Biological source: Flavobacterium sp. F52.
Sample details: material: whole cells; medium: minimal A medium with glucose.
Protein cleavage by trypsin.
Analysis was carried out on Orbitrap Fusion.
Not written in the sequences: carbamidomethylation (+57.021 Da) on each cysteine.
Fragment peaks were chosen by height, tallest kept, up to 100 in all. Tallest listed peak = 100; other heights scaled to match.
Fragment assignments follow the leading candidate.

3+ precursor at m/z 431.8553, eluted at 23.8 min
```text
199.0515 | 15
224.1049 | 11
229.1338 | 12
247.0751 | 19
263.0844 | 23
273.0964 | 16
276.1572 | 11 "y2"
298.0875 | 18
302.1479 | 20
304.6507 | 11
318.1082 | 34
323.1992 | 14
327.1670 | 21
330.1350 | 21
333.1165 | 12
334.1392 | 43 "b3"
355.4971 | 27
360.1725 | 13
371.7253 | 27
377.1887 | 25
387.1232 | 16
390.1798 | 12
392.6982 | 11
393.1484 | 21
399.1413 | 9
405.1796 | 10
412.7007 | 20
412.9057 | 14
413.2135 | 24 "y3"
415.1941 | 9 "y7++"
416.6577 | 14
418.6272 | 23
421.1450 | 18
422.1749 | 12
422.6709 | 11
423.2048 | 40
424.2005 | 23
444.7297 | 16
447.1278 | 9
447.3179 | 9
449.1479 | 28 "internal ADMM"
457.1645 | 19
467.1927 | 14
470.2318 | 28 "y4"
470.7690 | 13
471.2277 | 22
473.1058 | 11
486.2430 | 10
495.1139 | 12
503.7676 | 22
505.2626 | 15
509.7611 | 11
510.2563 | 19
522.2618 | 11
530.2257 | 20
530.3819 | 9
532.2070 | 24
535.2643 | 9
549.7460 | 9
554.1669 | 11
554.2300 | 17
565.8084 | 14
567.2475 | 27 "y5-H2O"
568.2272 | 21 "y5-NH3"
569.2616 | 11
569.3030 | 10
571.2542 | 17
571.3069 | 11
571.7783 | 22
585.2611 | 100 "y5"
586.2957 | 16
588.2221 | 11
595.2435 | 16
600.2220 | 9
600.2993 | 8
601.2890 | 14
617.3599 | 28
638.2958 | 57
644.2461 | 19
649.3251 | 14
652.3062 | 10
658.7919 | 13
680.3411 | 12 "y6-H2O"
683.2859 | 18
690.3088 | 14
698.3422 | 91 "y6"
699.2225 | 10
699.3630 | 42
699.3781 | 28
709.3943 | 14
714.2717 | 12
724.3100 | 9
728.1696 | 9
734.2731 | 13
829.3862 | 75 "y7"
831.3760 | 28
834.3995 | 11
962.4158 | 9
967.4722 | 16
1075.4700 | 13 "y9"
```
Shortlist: {"FADMMIDGHEK": "99%"}
Monoisotopic mass: 1292.5529 Da | Matched intensity: 25% | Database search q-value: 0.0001 | Order not shown by the fragments: F1-A2, E10-K11